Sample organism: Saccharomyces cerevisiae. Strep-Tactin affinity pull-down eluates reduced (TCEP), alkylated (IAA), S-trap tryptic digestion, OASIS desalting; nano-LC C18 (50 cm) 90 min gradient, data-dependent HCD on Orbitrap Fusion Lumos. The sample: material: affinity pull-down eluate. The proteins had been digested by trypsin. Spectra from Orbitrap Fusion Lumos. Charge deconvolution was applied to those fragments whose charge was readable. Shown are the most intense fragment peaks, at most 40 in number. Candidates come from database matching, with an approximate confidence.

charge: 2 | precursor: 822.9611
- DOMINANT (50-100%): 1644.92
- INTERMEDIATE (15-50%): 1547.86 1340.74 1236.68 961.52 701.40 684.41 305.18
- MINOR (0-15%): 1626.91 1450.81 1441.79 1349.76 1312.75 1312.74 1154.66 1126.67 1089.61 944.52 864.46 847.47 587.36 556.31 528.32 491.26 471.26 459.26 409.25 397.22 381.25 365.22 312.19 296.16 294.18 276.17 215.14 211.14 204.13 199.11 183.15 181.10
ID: PPTIFKPYPLWTGK
P(correct): 0.99
PTMs: none
Error: +0.1 ppm
Intensity explained: 96%
Residues whose order the peaks leave open: P9-L10, G13-K14
What each peak is:
y2 204.13
y3 305.18
y4 491.26
y6 701.40
y7 864.46
y8 961.52
y9 1089.61
y10 1236.68
y11 1349.76
y12 1450.81
y13 1547.86
b3 296.16
b4 409.25
b5 556.31
b6 684.41
b8 944.52
b10 1154.66
b11 1340.74
b12 1441.79
a4 381.25
a5 528.32
a10 1126.67
a11 1312.75
p 1644.92
internal PT-H2O 181.10
internal PL-CO 183.15
internal PT 199.11
internal PL 211.14
internal TI 215.14
internal FK 276.17
internal PTI-H2O 294.18
internal PTI 312.19
internal PLW 397.22
internal PTIF 459.26
internal PYPL 471.26
internal PTIFK 587.36